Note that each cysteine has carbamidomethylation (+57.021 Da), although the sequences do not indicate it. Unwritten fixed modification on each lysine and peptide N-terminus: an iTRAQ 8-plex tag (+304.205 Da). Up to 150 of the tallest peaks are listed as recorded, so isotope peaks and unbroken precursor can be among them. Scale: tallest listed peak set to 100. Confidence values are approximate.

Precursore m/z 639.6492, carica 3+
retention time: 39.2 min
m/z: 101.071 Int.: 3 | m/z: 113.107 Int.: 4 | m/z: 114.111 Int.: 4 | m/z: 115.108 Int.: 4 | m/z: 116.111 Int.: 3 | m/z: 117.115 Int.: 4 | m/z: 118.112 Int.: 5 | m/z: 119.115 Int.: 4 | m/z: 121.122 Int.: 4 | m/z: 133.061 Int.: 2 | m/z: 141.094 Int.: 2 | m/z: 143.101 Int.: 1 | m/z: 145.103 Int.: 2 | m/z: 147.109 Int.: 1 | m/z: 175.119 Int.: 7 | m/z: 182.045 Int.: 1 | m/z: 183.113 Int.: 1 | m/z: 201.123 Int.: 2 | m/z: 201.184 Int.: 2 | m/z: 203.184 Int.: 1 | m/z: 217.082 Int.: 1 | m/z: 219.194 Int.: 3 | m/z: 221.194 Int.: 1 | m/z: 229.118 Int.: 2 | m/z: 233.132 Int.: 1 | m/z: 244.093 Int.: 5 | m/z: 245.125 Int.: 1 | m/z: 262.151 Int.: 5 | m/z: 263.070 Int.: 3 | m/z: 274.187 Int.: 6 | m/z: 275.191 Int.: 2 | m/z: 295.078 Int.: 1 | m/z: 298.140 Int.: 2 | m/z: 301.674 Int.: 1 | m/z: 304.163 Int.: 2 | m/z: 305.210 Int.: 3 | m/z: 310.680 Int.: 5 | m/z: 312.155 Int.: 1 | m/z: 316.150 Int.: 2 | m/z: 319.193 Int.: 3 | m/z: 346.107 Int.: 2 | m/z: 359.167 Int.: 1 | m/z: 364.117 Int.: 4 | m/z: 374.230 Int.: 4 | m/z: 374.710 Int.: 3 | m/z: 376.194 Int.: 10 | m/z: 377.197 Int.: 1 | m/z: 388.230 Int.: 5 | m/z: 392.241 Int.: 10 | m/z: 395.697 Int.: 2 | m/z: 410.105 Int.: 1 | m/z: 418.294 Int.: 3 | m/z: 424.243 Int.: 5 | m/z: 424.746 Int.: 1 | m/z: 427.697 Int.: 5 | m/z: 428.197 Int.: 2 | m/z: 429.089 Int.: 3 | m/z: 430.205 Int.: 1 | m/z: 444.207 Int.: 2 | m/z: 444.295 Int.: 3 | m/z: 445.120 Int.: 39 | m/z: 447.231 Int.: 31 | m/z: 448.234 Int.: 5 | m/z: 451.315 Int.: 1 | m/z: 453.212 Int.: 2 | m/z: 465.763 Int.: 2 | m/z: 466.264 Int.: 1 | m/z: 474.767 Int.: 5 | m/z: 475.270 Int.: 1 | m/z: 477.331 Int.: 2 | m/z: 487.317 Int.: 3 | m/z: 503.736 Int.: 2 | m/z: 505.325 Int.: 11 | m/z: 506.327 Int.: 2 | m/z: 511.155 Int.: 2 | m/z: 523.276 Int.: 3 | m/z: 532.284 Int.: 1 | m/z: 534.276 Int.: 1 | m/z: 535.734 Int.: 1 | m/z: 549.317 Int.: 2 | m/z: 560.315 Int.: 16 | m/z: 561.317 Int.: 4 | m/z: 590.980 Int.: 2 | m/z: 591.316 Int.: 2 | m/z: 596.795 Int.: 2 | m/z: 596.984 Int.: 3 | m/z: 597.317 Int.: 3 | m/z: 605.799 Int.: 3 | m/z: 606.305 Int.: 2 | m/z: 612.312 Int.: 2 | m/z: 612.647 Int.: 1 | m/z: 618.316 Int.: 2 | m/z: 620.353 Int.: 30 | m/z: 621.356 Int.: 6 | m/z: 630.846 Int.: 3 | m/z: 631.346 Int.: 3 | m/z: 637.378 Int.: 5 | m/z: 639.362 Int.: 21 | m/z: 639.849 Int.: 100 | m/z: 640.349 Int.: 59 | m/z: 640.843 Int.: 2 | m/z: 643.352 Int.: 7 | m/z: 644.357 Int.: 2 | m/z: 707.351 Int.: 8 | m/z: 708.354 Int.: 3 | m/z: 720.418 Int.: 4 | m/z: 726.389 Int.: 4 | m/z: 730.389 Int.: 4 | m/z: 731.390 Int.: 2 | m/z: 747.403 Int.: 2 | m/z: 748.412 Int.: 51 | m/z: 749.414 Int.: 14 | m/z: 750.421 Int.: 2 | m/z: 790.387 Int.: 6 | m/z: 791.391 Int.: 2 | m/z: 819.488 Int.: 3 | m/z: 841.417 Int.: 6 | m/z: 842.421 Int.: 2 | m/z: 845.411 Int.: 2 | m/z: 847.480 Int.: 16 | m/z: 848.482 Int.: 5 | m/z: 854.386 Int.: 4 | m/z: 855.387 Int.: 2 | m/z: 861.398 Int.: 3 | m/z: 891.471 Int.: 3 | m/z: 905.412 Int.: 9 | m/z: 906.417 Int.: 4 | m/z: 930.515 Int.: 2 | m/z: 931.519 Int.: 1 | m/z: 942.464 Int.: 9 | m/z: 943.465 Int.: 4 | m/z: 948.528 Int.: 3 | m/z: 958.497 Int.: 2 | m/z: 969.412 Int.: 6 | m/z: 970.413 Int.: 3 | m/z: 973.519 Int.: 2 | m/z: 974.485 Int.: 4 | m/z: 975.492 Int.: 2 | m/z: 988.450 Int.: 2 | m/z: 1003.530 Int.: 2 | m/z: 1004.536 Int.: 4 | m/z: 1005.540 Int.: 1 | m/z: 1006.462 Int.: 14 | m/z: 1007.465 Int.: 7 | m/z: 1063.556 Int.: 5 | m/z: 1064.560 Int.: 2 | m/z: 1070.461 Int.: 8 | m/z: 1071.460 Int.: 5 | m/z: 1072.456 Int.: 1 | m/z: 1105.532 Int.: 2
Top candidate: SLDQVTDM[Oxidation]M[Oxidation]IANSR (confident)
Mods: oxidation on M8 and oxidation on M9 | Calculated mass: 1915.9286 Da | Explained intensity: 52% | Bonds covered: 13 of 13 | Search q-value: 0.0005 | Order not shown by the fragments: none
Identified fragments: 101.071 immonium Q; 113.107 reporter ion; 114.111 reporter ion; 115.108 reporter ion; 116.111 reporter ion; 117.115 reporter ion; 118.112 reporter ion; 119.115 reporter ion; 121.122 reporter ion; 175.119 y1; 183.113 int VT-H2O; 201.123 int VT; 217.082 int TD; 229.118 int LD; 244.093 int DQ; 245.125 y2-NH3; 262.151 y2; 263.070 int DM[Oxidation]; 295.078 int M[Oxidation]M[Oxidation]; 298.140 int VTD-H2O; 305.210 intact tag; 316.150 int VTD; 346.107 int TDM[Oxidation]-H2O; 359.167 y3-NH3; 364.117 int TDM[Oxidation]; 376.194 y3; 377.197 y3 13C; 392.241 b1; 395.697 y7-CH4SO^2+; 410.105 int DM[Oxidation]M[Oxidation]; 427.697 y7^2+; 428.197 y7^2+ 13C; 430.205 y4-NH3; 444.207 int DQVT; 447.231 y4; 448.234 y4 13C; 477.331 a2; 487.317 b2-H2O; 503.736 y9-CH4SO^2+; 505.325 b2; 506.327 b2 13C; 511.155 int TDM[Oxidation]M[Oxidation]; 535.734 y9^2+; 560.315 y5; 561.317 y5 13C; 618.316 precursor-CH4SO^3+; 620.353 b3; 621.356 b3 13C; 643.352 y6-CH4SO; 644.357 y6-CH4SO 13C; 707.351 y6; 708.354 y6 13C; 720.418 a4; 748.412 b4; 749.414 b4 13C; 750.421 b4 13C2; 790.387 y7-CH4SO; 791.391 y7-CH4SO 13C; 819.488 a5; 847.480 b5; 848.482 b5 13C; 854.386 y7; 855.387 y7 13C; 905.412 y8-CH4SO; 906.417 y8-CH4SO 13C; 930.515 b6-H2O; 931.519 b6-H2O 13C; 948.528 b6; 969.412 y8; 970.413 y8 13C; 1006.462 y9-CH4SO; 1007.465 y9-CH4SO 13C; 1063.556 b7; 1064.560 b7 13C; 1070.461 y9; 1071.460 y9 13C; 1072.456 y9 13C2; 1105.532 y10-CH4SO

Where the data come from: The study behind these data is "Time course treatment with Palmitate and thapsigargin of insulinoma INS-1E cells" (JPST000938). Taxon: Rattus rattus. The sample: material: INS-1E insulinoma cells; strain: INS-1E. Protease for the digest: trypsin. Note that the data were acquired on LTQ Orbitrap Velos with HCD fragmentation.